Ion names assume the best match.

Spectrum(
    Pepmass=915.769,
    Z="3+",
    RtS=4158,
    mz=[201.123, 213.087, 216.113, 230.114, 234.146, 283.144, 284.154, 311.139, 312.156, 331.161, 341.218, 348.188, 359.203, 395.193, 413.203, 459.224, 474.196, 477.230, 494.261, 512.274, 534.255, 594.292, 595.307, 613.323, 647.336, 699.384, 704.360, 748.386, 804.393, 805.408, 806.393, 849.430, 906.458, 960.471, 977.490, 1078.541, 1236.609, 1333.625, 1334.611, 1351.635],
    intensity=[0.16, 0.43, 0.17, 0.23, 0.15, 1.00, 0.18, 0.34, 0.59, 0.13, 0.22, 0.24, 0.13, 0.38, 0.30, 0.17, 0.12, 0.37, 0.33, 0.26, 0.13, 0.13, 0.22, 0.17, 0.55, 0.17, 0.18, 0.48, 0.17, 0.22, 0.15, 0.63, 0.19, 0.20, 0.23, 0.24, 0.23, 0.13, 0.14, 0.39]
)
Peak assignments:
234.146,y2
348.188,y3
477.230,y4
647.336,y6
748.386,y7
849.430,y8
977.490,y9
1078.541,y10
1236.609,y12
1351.635,y13
311.139,b2
331.161,y3-NH3
459.224,y4-H2O
230.114,y4-H2O++
960.471,y9-NH3
1333.625,y13-H2O
1334.611,y13-NH3
804.393,b7-H2O
283.144,a2
201.123,int. VT
213.087,int. PD
312.156,int. PDV
413.203,int. PDVT
474.196,int. TWE(+57.02)
512.274,int. PDVTV
613.323,int. PDVTVT
Possible peptides:
  YFPDVTVTWE(+57.02)VDGTTQTTGIENSK, probability 35%
Precursor neutral mass: 2744.285 Da

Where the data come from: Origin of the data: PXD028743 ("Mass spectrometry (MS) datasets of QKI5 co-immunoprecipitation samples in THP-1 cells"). Species sampled: Homo sapiens. Experimental condition: strain: THP-1; material: nuclear lysate; treatment: anti-QKI5 immunoprecipitation. Peptides were generated by digestion with trypsin. Instrument used: Q Exactive. Fragmentation used: HCD.